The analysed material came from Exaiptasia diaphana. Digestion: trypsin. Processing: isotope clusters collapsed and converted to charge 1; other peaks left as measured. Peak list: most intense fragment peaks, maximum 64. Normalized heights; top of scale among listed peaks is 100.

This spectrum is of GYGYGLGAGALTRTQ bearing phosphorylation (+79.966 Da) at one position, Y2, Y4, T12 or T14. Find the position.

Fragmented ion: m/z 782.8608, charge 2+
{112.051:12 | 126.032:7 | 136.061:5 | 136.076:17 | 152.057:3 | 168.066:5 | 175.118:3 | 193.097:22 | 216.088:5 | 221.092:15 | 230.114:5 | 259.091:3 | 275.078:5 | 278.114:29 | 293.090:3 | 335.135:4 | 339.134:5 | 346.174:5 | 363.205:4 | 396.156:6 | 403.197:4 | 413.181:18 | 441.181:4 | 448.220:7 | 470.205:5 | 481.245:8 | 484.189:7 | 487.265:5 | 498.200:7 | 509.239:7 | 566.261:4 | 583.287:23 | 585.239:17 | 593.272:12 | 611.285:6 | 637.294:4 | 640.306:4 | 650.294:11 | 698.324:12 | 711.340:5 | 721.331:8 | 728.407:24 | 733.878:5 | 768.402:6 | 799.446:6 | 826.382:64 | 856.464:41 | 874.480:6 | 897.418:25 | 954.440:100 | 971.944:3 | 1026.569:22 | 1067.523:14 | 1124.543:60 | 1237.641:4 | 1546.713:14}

Checked against y3+ at 484.189 and b13+ at 1237.641: T14 fits, no fit for T12. With the modification on T14 there is a fit to y7+ at 826.382, y9+ at 954.440 and y11+ at 1124.543; with it on Y4 there is not. y7+ at 826.382, y9+ at 954.440 and y11+ at 1124.543: consistent with T14, not with Y2. So it is T14: GYGYGLGAGALTRT(ph)Q.

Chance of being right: 95%
Ion assignments: 484.189 (y3+) | 585.239 (y4+) | 698.324 (y5+) | 826.382 (y7+) | 897.418 (y8+) | 954.440 (y9+) | 1067.523 (y10+) | 1124.543 (y11+) | 221.092 (b2+) | 278.114 (b3+) | 441.181 (b4+) | 498.200 (b5+) | 611.285 (b6+) | 1237.641 (b13+) | 230.114 (y2-H3PO4+) | 487.265 (y4-H3PO4+) | 728.407 (y7-H3PO4+) | 799.446 (y8-H3PO4+) | 856.464 (y9-H3PO4+) | 1026.569 (y11-H3PO4+) | 593.272 (b6-H2O+) | 650.294 (b7-H2O+) | 721.331 (b8-H2O+) | 193.097 (a2+) | 413.181 (a4+) | 470.205 (a5+) | 583.287 (a6+) | 733.878 (precursor-H3PO4++) | 136.076 (imm(Y))